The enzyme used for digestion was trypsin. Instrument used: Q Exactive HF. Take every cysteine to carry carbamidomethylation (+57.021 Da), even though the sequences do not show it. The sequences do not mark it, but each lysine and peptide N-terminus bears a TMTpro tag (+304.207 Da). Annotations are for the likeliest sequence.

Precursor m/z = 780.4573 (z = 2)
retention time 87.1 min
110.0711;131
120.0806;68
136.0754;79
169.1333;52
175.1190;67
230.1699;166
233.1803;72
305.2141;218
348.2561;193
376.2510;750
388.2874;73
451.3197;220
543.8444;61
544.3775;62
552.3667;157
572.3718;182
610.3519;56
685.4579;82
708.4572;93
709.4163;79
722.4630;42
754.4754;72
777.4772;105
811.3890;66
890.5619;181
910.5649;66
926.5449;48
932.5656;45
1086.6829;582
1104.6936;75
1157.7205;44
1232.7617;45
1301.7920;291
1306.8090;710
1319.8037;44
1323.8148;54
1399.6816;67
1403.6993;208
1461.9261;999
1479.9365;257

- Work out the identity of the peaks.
  intact tag 305.2141; a1 348.2561; b1 376.2510; y1 451.3197; y8-H3PO4(2+) 543.8444; a3 544.3775; y2 552.3667; b3 572.3718; b4 685.4579; y4 708.4572; b5-H3PO4 754.4754; y5-H3PO4 777.4772; y6-H3PO4 890.5619; b7-H3PO4 910.5649; y8-H3PO4 1086.6829

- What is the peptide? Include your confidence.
  APVIS(ph)GVTK
Assignment confidence: confident, 99%
Also possible: none found

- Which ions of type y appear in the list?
  y1, y2 and y4.

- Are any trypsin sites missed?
  It has none.

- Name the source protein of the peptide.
  Tubulin polymerization-promoting protein (Tppp, D3ZQL7), residues 147 to 155.